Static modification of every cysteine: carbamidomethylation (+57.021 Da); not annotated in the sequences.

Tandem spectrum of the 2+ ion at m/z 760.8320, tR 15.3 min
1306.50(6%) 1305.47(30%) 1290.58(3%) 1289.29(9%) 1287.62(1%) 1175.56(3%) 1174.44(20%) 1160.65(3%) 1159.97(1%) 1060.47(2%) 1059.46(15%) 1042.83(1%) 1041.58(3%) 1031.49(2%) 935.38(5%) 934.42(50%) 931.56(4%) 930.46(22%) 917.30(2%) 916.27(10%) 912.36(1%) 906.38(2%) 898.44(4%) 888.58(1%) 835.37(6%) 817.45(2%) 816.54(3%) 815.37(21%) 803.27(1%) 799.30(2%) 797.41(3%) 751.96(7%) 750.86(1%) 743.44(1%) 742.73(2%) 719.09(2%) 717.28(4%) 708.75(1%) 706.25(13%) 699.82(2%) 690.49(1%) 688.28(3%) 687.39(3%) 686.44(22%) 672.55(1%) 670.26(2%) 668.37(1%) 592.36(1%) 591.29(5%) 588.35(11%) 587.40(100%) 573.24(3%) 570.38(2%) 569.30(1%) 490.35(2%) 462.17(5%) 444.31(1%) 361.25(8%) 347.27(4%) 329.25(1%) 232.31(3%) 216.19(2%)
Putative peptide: SKMDEDEVPEEGR [99%]
Elemental formula: C60H97N17O27S; Calculated monoisotopic mass: 1519.6461 Da; Mass error: +2.2 ppm; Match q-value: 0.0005; Protein match: Capsid protein (CLNEO_07230, A0A136WGA8); Observed mass: 1519.649 Da; Stretches of unproven order: G12-R13
Peaks accounted for: 232.31 -> y2, 347.27 -> b3, 361.25 -> y3, 462.17 -> b4, 490.35 -> y4, 570.38 -> y5-17, 573.24 -> b5-18, 587.40 -> y5, 588.35 -> y5 13C, 591.29 -> b5, 592.36 -> b5 13C, 686.44 -> y6, 687.39 -> y6 13C, 688.28 -> b6-18, 706.25 -> b6, 717.28 -> y12^2+, 751.96 -> precursor-18^2+, 797.41 -> y7-18, 815.37 -> y7, 816.54 -> y7 13C, 835.37 -> b7, 916.27 -> b8-18, 930.46 -> y8, 931.56 -> y8 13C, 934.42 -> b8, 935.38 -> b8 13C, 1031.49 -> b9, 1041.58 -> y9-18, 1059.46 -> y9, 1060.47 -> y9 13C, 1160.65 -> b10, 1174.44 -> y10, 1175.56 -> y10 13C, 1289.29 -> b11, 1305.47 -> y11, 1306.50 -> y11 13C

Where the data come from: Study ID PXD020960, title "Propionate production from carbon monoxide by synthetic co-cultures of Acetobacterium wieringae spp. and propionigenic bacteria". Species in the dataset: Acetobacterium wieringae and Anaerotignum neopropionicum DSM 3847. The sample: strain: Acetobacterium wieringae strain JM + Anaerotignum neopropionicum DSM 3847; material: cell pellet; treatment: carbon monoxide with 20 mM acetate; medium: basal medium with 1 mM formate, 0.1 g/L yeast extract, 20 mM acetate, CO/N2/CO2 (50:30:20) headspace; time: day 15; extract: SDS lysate, in-gel trypsin digest; fraction: gel slice 3. The proteins were cleaved with trypsin. How were the spectra acquired? On LTQ Orbitrap, using CID. MS2 resolution: low (0.5 m/z tolerance).